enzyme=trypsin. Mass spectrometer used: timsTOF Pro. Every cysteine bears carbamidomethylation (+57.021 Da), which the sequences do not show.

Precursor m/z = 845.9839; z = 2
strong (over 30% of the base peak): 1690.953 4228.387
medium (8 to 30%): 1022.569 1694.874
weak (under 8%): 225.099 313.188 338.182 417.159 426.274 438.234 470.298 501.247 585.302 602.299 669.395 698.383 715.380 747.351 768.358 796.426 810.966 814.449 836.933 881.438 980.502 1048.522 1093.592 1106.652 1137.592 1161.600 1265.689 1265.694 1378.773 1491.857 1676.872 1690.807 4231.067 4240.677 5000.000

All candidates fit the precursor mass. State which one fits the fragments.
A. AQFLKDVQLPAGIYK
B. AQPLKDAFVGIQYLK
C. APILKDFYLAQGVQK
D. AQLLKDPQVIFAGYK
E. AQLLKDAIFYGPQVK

Answer: D

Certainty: 99%
Assignments:
438.234	y4
585.302	y5
698.383	y6
1022.569	y9
1137.592	y10
1265.689	y11
1378.773	y12
1491.857	y13
313.188	b3
426.274	b4
669.395	b6
1106.652	b10
1690.953	parent
470.298	int LLKD